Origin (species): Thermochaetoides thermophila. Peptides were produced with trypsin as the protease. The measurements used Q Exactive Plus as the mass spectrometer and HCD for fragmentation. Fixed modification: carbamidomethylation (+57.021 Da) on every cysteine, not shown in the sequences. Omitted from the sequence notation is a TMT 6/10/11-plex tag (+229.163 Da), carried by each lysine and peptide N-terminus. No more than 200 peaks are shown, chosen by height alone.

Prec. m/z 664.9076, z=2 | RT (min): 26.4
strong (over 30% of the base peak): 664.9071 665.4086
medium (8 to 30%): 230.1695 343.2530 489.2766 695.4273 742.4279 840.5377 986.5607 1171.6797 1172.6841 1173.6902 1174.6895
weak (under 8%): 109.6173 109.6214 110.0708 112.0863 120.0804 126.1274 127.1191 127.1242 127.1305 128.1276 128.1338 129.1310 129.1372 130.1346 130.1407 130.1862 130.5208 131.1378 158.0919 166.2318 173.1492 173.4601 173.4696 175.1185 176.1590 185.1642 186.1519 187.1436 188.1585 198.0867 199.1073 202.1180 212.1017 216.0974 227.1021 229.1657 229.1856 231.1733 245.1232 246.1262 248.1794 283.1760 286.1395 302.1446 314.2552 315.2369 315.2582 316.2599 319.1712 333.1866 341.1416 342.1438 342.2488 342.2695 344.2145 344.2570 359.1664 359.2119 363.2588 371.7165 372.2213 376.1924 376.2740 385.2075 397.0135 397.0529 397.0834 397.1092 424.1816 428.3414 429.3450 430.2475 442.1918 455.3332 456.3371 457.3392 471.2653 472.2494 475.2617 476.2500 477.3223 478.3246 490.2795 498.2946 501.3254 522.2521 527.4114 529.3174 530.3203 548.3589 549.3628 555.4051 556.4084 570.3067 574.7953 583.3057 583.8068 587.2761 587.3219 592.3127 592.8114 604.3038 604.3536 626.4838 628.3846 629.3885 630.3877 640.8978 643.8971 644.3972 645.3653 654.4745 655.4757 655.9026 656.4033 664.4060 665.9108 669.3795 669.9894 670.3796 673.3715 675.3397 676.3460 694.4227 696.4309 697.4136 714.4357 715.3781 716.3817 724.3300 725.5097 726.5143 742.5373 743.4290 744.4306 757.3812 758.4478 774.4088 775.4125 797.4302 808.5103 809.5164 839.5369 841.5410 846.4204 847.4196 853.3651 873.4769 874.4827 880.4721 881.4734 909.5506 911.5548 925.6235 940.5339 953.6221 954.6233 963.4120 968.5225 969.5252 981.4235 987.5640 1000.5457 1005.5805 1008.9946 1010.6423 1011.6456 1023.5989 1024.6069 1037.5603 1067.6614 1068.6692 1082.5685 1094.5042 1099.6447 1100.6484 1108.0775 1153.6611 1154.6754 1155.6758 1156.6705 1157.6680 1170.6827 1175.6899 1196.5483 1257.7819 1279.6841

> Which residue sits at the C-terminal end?
Arginine [R].

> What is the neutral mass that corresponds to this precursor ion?
The neutral mass is 1327.801 Da, from (m/z − 1.00728) × 2.

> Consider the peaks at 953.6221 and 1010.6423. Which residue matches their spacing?
The gap is 57.0202, which matches glycine (G), residue mass 57.0215.

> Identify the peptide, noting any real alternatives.
IIVVADLGGSR, probability 0.99

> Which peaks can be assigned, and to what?
p++ 664.9071, p++ isotope 665.4086, y5 489.2766, b6 840.5377, y10 986.5607, b1 343.2530, whole tag 230.1695, y9 873.4769, b2 456.3371, b3 555.4051, b6 isotope 841.5410, y10 isotope 987.5640, a1 315.2582, reporter 129.1372, reporter 127.1242, reporter 127.1305, b4 654.4745, reporter 131.1378, y8 774.4088, reporter 126.1274, y5 isotope 490.2795, reporter 130.1407, reporter 128.1276, reporter 128.1338, reporter 129.1310, y1 175.1185, y7 675.3397, y9 isotope 874.4827, p++ 2nd isotope 665.9108, b5 725.5097, y4-NH3 359.1664, p-H2O++ 655.9026, b3 isotope 556.4084, y8 isotope 775.4125, y3-NH3 302.1446, y1-NH3 158.0919, b8 1010.6423, b7 953.6221, b4 isotope 655.4757, b2 isotope 457.3392, p-H2O++ isotope 656.4033, y6 604.3038, b1 isotope 344.2570, y2-NH3 245.1232, y5-NH3 472.2494, b9 1067.6614, y4 376.1924, a2 428.3414, b8 isotope 1011.6456, b7 isotope 954.6233, b5 isotope 726.5143, internal VAD 286.1395, y7 isotope 676.3460, y8-NH3 757.3812, whole tag isotope 231.1733, a3 527.4114, a7 925.6235, imm R-NH3 112.0863, y5-H2O 471.2653, y3 319.1712, a1 isotope 316.2599, y6-NH3 587.2761, a2 isotope 429.3450, b9 isotope 1068.6692, internal VVAD 385.2075, reporter 130.1346, y2-NH3 isotope 246.1262, reporter 127.1191

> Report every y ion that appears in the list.
y1, y3, y4, y5, y6, y7, y8, y9 and y10.

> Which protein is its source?
Putative heat shock protein (CTHT_0008010, G0RZX9, Chaetomium thermophilum), residues 206 to 216.

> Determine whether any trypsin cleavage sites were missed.
None.

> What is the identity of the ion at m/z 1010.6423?
The identity of the m/z 1010.6423 peak is b8: the first 8 residues (IIVVADLG), charge 1+.